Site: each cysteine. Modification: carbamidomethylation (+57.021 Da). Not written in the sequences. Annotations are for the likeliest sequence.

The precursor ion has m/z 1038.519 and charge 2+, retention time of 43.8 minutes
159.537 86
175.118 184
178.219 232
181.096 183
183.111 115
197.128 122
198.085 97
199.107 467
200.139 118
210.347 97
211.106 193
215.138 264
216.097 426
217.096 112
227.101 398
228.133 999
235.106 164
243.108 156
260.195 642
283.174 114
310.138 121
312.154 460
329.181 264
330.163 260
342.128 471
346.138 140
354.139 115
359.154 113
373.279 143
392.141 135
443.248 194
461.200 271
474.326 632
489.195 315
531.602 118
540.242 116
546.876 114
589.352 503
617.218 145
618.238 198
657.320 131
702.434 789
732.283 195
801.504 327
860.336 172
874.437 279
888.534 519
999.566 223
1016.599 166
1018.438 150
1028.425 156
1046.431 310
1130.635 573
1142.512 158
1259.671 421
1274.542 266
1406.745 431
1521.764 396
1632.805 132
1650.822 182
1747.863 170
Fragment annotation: 260.20 [y2 +LK] | 373.28 [y3 +L] | 474.33 [y4 +T] | 589.35 [y5 +D] | 702.43 [y6 +I] | 801.50 [y7 +V] | 888.53 [y8 +S] | 1016.60 [y9 +Q] | 1130.64 [y10 +N] | 1259.67 [y11 +E] | 1406.75 [y12 +F] | 1521.76 [y13 +N[+0.9840]] | 1650.82 [y14 +E] | 1747.86 [y15 +P] | 874.44 [y15++] | 228.13 [b2 +IN] | 329.18 [b3 +T] | 999.57 [y9-NH3] | 1632.81 [y14-H2O] | 211.11 [b2-NH3] | 312.15 [b3-NH3] | 200.14 [a2] | 181.10 [internal-TP-H2O] | 197.13 [internal-TL-H2O] | 198.09 [internal-NT-H2O] | 199.11 [internal-TP] | 215.14 [internal-TL] | 216.10 [internal-NT] | 227.10 [internal-PE] | 243.11 [internal-NQ] | 330.16 [internal-IDT] | 342.13 [internal-PEN[+0.9840]] | 392.14 [internal-EN[+0.9840]F] | 443.25 [internal-IDTL] | 489.20 [internal-PEN[+0.9840]F] | 618.24 [internal-PEN[+0.9840]FE] | 732.28 [internal-PEN[+0.9840]FEN]
Match: INTPEN[+0.9840]FENQSVIDTLLK (almost certain, 99%)
Mods: deamidation on N6 | Molecular formula: C91H146N22O33 | Theoretical neutral mass: 2075.0423 Da | Backbone bonds with an ion: 15 of 17 | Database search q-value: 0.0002 | From protein: N-acetyltransferase domain-containing protein (Fjoh_0103, A5FNS4) | Order not fixed by the main ion series: I1-N2, L17-K18

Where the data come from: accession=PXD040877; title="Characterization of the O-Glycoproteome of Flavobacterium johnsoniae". Sample origin: Flavobacterium johnsoniae UW101. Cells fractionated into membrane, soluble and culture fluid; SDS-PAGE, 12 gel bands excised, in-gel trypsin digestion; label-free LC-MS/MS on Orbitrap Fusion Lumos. Sample conditions: strain: UW101; material: soluble fraction; extract: SDS-PAGE gel bands, trypsin digest. Protease for the digest: trypsin. MS used: Orbitrap Fusion Lumos.